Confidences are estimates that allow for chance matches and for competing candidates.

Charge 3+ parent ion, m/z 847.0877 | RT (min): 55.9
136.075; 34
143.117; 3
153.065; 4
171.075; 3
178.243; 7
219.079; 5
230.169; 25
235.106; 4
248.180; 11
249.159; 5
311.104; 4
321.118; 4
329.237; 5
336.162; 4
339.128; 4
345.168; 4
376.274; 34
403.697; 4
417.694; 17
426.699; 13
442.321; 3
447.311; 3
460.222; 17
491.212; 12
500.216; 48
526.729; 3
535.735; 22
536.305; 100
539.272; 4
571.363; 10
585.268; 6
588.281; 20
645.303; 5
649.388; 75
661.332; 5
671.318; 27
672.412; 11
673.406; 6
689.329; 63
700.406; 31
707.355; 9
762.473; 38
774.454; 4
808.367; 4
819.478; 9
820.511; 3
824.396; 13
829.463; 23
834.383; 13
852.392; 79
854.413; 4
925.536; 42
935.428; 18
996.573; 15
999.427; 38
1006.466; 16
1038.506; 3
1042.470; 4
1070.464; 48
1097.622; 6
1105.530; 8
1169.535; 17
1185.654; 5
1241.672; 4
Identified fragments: 376.274 y1 +K[+229.1629] | 536.305 y2 +C[+57.0215] | 649.388 y3 +L | 762.473 y4 +L | 925.536 y5 +Y | 996.573 y6 +A | 1097.622 y7 +T | 1241.672 y9 +GS | 460.222 b2 +[+229.1629]-DN[+0.9840] | 588.281 b3 +Q | 689.329 b4 +T | 852.392 b5 +Y | 999.427 b6 +M[+15.9949] | 1070.464 b7 +A | 1169.535 b8 +V | 671.318 b4-H2O | 834.383 b5-H2O | 935.428 b6-CH4SO | 1006.466 b7-CH4SO | 1105.530 b8-CH4SO | 661.332 a4 | 824.396 a5 | 1042.470 a7 | 219.079 internal-M[+15.9949]A | 235.106 internal-AY | 311.104 internal-YM[+15.9949] | 136.075 immonium Y | 230.169 intact tag
What it could be:
* [+229.1629]-DN[+0.9840]QTYM[+15.9949]AVEGSTAYLLC[+57.0215]K[+229.1629] - 0.98
Chemical formula: C104[13C]8H177N23[15N]2O37S2
Error: +1.0 ppm
Share of listed intensity explained: 71%
Cleavages seen: 15 of 17
Residues the ladder does not order: D1-N2, G10-S11

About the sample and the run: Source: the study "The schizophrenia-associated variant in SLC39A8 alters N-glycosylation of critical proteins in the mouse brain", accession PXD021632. Recorded for this sample: organism: Mus musculus; material: cerebral cortex; time: adult; extract: N-glycopeptides (HILIC and multi-lectin enrichment, PNGase F deglycosylated); fraction: 8. The digest was prepared with trypsin. Instrument = Orbitrap Fusion Lumos; fragmentation = HCD.